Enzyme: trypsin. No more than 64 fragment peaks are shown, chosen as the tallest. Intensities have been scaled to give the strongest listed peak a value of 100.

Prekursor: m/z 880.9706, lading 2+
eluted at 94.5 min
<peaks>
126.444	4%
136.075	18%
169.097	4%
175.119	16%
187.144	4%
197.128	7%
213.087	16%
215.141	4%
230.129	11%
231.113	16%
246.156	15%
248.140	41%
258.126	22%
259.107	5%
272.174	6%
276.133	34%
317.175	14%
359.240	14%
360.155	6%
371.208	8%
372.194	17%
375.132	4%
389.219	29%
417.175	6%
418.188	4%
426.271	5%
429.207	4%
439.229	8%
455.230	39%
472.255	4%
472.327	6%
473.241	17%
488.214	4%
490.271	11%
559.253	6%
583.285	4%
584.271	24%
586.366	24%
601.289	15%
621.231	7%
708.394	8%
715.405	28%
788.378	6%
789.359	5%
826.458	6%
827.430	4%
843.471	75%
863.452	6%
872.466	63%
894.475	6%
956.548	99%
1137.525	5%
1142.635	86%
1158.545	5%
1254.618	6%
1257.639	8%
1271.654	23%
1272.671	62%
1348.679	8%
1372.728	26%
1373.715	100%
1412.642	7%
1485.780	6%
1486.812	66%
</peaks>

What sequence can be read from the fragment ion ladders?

For precursor m/z 880.9706 and charge 2+: neutral mass 1759.927 Da.

We read the y series from the C-terminus, starting from water plus a proton (19.018):
y1 175.119: +156.101 = R
y2 246.156: +71.037 = A
y3 359.240: +113.084 = L/I
y4 472.327: +113.087 = L/I
y5 586.366: +114.039 = N
y6 715.405: +129.039 = E
y7 843.471: +128.066 = Q
y8 956.548: +113.077 = L/I
y9 1142.635: +186.087 = W
y11 1372.728: +230.093 = a gap that could be E + T, or M + V
Delta mass, final y ion to intact peptide (MH+): 388.21 = an open gap

b ions, from the N-terminus, starting at a proton (1.007):
b2 276.133: +275.126 = a gap that could be F + Q, or K + M(+15.99)
b3 389.219: +113.086 = L/I
b4 490.271: +101.052 = T

Joining the ladders at b 490.271 and y 1142.635: 129.04 = E

Partial sequence: [275.126 Da]LTEWLQENLLAR. L is written for L/I.

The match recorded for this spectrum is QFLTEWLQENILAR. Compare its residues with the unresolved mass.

- QF: calculated 275.127, observed 275.126
Whole peptide: calculated 1759.926 Da, measured 1759.927.

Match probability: 99%
Peaks accounted for:
175.119	y1
246.156	y2
359.240	y3
472.327	y4
586.366	y5
715.405	y6
843.471	y7
956.548	y8
1142.635	y9
1271.654	y10
1372.728	y11
1485.780	y12
276.133	b2
389.219	b3
490.271	b4
258.126	b2-H2O
259.107	b2-NH3
371.208	b3-H2O
372.194	b3-NH3
472.255	b4-H2O
473.241	b4-NH3
601.289	b5-H2O
1158.545	b9-NH3
248.140	a2
872.466	parent-NH3(2+)
417.175	int TEW
Probably co-isolated: MDQIAIPDFAQGAM[+15.9949]ENWGLVTYR [z=3] - b3 375.132, y3 439.229, b4 488.214, b5 559.253